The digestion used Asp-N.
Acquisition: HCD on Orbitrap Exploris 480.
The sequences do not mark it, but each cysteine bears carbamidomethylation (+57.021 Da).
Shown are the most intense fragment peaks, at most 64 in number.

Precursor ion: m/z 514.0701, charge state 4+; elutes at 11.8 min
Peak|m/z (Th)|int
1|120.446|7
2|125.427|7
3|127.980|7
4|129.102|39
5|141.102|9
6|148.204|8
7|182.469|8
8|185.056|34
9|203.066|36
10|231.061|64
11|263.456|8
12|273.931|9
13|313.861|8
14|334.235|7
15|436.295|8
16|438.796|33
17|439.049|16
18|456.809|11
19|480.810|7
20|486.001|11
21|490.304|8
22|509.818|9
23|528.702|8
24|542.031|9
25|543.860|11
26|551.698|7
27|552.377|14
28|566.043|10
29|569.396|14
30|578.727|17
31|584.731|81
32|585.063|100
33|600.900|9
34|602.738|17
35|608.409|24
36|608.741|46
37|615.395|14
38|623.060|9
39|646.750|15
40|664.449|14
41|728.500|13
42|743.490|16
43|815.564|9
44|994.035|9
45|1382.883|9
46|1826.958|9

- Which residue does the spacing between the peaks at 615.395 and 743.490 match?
  A residue mass of 128.095, that of lysine (K), matches the observed gap of 128.095.

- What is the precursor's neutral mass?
  Multiplying (m/z − 1.00728) by 4 gives a neutral mass of 2052.251 Da.

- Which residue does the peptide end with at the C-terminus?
  Lysine, symbol K.

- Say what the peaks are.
  615.395 = y5, 743.490 = y6, 436.295 = y7²⁺, 543.860 = y9²⁺, 664.449 = y11²⁺, 728.500 = y12²⁺, 486.001 = y12³⁺, 528.702 = y13³⁺, 552.377 = y14³⁺, 584.731 = y15³⁺, 438.796 = y15⁴⁺, 608.409 = y16³⁺, 646.750 = y17³⁺, 231.061 = b2, 129.102 = y1-H2O, 203.066 = a2, 509.818 = prec-NH3⁴⁺, 439.049 = y15⁴⁺ isotope, 585.063 = y15³⁺ isotope, 608.741 = y16³⁺ isotope

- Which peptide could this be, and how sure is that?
  DDAPAKKKLSKKKLARQK, confident